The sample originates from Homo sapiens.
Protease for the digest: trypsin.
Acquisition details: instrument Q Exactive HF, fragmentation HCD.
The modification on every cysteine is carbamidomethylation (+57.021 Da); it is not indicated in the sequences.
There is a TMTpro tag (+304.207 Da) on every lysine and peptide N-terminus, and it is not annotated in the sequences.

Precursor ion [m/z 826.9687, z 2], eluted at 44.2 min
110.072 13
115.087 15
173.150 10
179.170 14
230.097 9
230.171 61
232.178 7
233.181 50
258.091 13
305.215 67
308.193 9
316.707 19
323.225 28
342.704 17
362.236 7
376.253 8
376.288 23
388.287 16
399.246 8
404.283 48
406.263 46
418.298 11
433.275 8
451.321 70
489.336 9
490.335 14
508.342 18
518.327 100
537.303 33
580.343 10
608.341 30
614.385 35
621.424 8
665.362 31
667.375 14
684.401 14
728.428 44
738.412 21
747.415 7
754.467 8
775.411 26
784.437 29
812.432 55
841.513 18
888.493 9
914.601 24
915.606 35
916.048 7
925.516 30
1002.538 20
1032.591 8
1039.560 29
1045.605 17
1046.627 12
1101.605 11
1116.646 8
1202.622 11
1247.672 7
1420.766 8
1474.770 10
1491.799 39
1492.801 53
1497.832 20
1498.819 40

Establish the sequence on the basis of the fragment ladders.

Converting the precursor at m/z 826.9687 (2+) to neutral mass gives 1651.923 Da.

y ions, from the C-terminus, starting at water plus a proton (19.018):
y1 451.321: +432.303 = K(+304.21)
y2 614.385: +163.064 = Y
y3 728.428: +114.043 = N
y4 841.513: +113.085 = L/I
y6 1045.605: +204.092 = a gap that fits F + G (order open)
y7 1116.646: +71.041 = A
y8 1247.672: +131.026 = M
End of the y ladder to MH+: 405.26 = T with the terminal +304.21

In the b series, reading runs from the N-terminus and begins at a proton (1.007):
b1 406.263: +405.256 = T with the terminal +304.21
b2 537.303: +131.040 = M
b3 608.341: +71.038 = A
b4 665.362: +57.021 = G
b5 812.432: +147.070 = F
b6 925.516: +113.084 = L/I
b7 1039.560: +114.044 = N
b8 1202.622: +163.062 = Y
End of the b ladder to MH+ - H2O: 432.30 = K(+304.21)

The peptide TMAGFINYK is the match, with a theoretical mass of 1651.925 Da. Telling L from I takes more than these masses.

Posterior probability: 0.99
Explained peaks:
y_1: 451.321
y_2: 614.385
y_3: 728.428
y_4: 841.513
y_6: 1045.605
y_7: 1116.646
y_8: 1247.672
b_1: 406.263
b_2: 537.303
b_3: 608.341
b_4: 665.362
b_5: 812.432
b_6: 925.516
b_7: 1039.560
b_8: 1202.622
a_3: 580.343
a_5: 784.437
intact tag: 305.215